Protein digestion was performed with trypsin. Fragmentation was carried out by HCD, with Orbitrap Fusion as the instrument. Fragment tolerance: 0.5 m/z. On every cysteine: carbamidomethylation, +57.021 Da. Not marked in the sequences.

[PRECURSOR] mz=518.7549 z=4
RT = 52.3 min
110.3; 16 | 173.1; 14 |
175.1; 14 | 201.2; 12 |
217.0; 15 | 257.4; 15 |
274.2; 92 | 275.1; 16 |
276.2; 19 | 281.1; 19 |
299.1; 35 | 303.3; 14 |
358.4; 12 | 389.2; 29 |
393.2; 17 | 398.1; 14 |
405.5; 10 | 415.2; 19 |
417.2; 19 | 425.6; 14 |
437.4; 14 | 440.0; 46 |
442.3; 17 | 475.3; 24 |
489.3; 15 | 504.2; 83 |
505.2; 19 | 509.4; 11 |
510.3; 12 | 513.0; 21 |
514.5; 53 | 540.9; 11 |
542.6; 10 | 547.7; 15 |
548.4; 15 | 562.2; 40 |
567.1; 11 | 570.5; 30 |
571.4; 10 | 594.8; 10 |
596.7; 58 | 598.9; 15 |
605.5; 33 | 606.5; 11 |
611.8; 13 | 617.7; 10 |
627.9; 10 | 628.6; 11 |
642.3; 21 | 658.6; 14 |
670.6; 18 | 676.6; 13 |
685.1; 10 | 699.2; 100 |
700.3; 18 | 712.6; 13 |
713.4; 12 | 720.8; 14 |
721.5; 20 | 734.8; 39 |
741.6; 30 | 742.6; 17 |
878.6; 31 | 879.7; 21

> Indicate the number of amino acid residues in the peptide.
The peptide is 19 residues long.

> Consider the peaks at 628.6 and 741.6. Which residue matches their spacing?
The distance between the peaks is 113.0, which fits the residue mass of leucine or isoleucine (L/I), 113.1.

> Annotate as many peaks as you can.
H immonium = 110.3, y1 = 175.1, y2 = 274.2, a3 = 299.1, y3 = 389.2, b8^2 = 440.0, b4 = 442.3, y4 = 504.2, y4 isotope = 505.2, precursor-H2O^4 = 514.5, b10^2 or b16^3 = 562.2, y5 = 605.5, y5 isotope = 606.5, b6 = 628.6, b11^2 = 642.3, b12^2 = 670.6, b13^2 = 699.2, b14^2 = 734.8, b7 = 741.6, b7 isotope = 742.6, b8 = 878.6, b8 isotope = 879.7

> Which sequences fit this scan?
1. GRLDVSLHPFCGGATDDVR (99%)

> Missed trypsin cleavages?
No cut occurred after R2, so the count is 1.